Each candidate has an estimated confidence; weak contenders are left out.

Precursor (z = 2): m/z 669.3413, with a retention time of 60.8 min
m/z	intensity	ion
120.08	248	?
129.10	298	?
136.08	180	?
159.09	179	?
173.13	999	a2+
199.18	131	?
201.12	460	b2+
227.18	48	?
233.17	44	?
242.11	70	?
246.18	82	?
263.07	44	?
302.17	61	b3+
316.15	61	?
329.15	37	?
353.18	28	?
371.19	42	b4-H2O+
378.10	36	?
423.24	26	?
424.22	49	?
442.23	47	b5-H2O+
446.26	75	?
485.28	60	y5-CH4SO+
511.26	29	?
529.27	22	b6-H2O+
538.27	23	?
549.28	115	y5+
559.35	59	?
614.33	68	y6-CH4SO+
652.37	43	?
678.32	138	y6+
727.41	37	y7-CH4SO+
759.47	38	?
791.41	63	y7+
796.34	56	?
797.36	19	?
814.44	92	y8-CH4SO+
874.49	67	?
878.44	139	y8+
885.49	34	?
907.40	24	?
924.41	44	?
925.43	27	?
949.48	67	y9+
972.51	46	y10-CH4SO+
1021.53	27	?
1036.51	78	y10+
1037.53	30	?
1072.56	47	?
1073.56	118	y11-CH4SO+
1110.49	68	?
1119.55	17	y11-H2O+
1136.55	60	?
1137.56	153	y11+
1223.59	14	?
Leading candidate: TVTSASIEGLM(ox)GR
Confidence in the match: confident
Competing matches: none in contention
Modified residues: oxidation on M11; Chemical formula: C54H96N16O21S; Precursor mass error: +1.8 ppm; Matched intensity: 55%; Backbone bonds with an ion: 7 of 12; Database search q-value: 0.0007; From protein: Nuclear receptor corepressor 2 (Ncor2, Q9WU42); Organism: Mus musculus

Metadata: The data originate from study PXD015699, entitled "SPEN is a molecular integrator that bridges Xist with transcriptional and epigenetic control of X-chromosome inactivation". Material from Mus musculus was analysed. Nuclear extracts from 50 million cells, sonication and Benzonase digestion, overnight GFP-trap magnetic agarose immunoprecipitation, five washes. Proteolysis: trypsin. Spectra from Q Exactive HF-X, fragmentation method HCD.